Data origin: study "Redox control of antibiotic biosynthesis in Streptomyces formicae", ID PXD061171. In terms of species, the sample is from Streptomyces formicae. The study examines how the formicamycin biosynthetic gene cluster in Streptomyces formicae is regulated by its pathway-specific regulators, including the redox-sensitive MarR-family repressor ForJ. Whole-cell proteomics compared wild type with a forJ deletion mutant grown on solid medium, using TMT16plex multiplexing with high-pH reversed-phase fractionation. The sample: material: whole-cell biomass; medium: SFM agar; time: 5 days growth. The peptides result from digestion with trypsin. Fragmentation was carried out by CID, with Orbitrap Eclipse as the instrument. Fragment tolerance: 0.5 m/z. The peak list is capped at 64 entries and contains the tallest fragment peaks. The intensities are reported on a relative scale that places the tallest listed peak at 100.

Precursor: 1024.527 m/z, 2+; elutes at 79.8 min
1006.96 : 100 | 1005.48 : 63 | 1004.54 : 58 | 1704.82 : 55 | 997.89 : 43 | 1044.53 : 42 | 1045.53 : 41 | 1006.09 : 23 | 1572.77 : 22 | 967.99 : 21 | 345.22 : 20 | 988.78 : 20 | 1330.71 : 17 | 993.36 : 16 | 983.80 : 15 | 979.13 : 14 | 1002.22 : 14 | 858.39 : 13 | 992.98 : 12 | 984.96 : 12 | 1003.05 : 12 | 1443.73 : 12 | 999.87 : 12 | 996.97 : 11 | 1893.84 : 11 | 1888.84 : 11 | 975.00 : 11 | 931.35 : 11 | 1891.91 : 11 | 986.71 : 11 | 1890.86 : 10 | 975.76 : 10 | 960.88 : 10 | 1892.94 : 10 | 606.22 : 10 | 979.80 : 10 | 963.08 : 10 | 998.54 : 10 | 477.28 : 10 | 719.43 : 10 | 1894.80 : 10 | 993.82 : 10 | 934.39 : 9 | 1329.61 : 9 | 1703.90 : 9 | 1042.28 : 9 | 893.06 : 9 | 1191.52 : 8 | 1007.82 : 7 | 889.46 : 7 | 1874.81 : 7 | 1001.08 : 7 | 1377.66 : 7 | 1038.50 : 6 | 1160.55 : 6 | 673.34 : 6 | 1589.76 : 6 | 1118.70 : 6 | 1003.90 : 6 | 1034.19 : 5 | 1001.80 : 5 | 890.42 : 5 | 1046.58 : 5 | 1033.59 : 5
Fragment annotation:
  345.22 y3 +GLR
  858.39 y8
  1044.53 y10 +GE
  1329.61 y13 +GLD
  477.28 b2 +(tmtpro)-GD
  606.22 b3 +E
  719.43 b4 +L
  889.46 b6 +GL
  1004.54 b7 +D
  1703.90 b14
  986.71 b7-H2O
  1033.59 a8
  890.42 b6 isotope
Best match: (tmtpro)-GDELGLDGEGEVIDGLR [probable]
PTMs: a TMTpro tag on the N-terminus; Elemental formula: C80[13C]7H143N21[15N]2O33; Calculated monoisotopic mass: 2047.0394 Da; Explained intensity: 21%; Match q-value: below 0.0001; From protein: 4-nitrophenylphosphatase (KY5_1691c, A0A291Q4T3); Observed mass: 2047.039 Da; Order taken from the database: G1-D2, G5-L6, G8-E9, G10-D14, G15-R17